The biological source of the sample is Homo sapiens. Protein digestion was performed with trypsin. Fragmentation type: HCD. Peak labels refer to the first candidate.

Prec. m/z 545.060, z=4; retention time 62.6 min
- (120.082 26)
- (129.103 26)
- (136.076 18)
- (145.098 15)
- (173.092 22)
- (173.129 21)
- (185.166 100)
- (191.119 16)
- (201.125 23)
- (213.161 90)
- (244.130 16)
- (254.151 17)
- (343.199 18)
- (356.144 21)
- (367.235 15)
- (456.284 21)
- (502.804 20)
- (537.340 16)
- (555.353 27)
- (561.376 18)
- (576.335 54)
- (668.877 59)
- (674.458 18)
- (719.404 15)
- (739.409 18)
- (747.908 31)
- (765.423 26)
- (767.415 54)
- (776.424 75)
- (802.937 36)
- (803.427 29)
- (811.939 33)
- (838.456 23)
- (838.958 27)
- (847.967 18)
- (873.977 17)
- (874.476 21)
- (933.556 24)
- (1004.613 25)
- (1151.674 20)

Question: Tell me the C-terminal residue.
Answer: K (lysine).

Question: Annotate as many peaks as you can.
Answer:
- Imm-F, 120.082
- y1-H2O, 129.103
- internal TA-CO, 145.098
- internal TA, 173.092
- a2, 185.166
- y2-NH3, 201.125
- b2, 213.161
- internal TAA, 244.130
- internal VTAA, 343.199
- y9^2+, 502.804
- b6-H2O, 537.340
- b6, 555.353
- y5, 561.376
- y10^2+, 576.335
- y12^2+, 668.877
- y6, 674.458
- y13^2+, 719.404
- y14-NH3^2+, 739.409
- y14^2+, 747.908
- y15-H2O^2+, 767.415
- y15^2+, 776.424
- y16-H2O^2+, 802.937
- y16-NH3^2+, 803.427
- y16^2+, 811.939
- y17-H2O^2+, 838.456
- y17-NH3^2+, 838.958
- y18-H2O^2+, 873.977
- y18-NH3^2+, 874.476
- y8, 933.556
- y9, 1004.613
- y10, 1151.674

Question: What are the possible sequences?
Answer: VLVTAAAGGTGQFAMQLSKKAK
Est. probability: 0.99
Runners-up: nothing close

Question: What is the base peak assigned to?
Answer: The signal at m/z 185.166 is annotated a2: the first 2 residues (VL), charge 1+, minus CO.

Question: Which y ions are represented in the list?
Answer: y5, y6, y8, y9, y10, y12, y13, y14, y15 and y16.